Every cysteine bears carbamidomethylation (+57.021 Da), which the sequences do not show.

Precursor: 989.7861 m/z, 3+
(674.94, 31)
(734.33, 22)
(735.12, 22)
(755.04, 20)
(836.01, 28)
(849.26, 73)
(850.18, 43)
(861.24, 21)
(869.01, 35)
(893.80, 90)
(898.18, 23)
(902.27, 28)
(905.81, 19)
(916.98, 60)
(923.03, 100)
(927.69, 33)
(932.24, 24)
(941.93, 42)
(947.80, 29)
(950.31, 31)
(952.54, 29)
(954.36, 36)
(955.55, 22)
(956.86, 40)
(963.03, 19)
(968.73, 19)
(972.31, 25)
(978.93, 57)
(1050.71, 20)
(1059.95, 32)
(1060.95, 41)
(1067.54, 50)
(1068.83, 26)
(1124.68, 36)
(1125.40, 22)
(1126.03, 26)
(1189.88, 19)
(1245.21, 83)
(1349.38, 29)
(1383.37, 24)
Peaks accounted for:
y12 2+: 674.94
y6-H2O: 734.33
y13 2+: 755.04
y7: 849.26
y7 isotope: 850.18
b18 2+: 1059.95
y18 2+: 1067.54
y19 2+: 1124.68
y21 2+: 1245.21
y23 2+: 1383.37
Putative IDs:
- TTYIIQNGNYYKCPEGSEPDLDAYR, 90%
Modified residues: only the fixed ones; Intensity explained: 29%; Bonds covered: 7 of 24; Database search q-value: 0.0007; Order not fixed by the main ion series: Y3-I4, I5-Q6, G8-K12, P14-E18, P19-R25

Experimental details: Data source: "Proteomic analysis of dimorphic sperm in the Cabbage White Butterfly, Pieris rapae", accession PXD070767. The analysed material came from Pieris rapae rapae. Protease for the digest: trypsin. Acquired on Orbitrap Fusion Lumos with CID. Low-resolution MS/MS; allow 0.5 m/z on fragment masses.